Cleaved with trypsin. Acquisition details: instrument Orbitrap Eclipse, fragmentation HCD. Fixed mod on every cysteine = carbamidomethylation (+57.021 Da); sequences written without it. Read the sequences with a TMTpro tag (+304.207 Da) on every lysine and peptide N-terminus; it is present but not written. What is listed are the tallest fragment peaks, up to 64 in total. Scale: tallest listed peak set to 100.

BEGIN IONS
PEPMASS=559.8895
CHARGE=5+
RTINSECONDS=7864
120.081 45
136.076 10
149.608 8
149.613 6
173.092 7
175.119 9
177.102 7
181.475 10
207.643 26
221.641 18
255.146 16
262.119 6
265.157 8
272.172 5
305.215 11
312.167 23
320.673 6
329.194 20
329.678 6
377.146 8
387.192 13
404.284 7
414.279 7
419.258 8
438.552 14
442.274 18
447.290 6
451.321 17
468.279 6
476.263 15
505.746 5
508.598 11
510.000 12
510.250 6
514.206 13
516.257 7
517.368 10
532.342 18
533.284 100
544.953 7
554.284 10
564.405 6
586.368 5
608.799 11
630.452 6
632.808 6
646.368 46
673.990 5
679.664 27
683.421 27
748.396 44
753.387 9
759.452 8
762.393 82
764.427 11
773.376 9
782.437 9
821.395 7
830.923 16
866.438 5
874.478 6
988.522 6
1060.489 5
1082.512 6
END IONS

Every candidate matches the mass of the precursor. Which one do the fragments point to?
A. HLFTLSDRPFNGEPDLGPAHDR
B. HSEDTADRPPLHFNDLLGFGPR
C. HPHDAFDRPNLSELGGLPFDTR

B fits best. Matches (b and y ions) = 3 for A, 23 for B and 5 for C.

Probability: 99%
Identified fragments: 120.081 F immonium, 173.092 TA internal, 175.119 y1+, 221.641 b1++, 255.146 y2-NH3+, 262.119 FN internal, 265.157 b2++, 272.172 y2+, 305.215 cleaved tag, 312.167 y3-NH3+, 320.673 b3-H2O++, 329.194 y3+, 329.678 b3++, 377.146 FND internal, 387.192 b4++, 414.279 a1+, 438.552 b9+++, 442.274 b1+, 476.263 y4+, 508.598 b11+++, 514.206 HFND internal, 516.257 y5-NH3+, 533.284 y5+, 554.284 b12+++, 608.799 b8++, 646.368 y6+, 679.664 b15+++, 753.387 b11-H2O++, 759.452 y7+, 762.393 b11++, 773.376 b4+, 830.923 b12++, 874.478 y8+, 988.522 y9+, 1060.489 b7+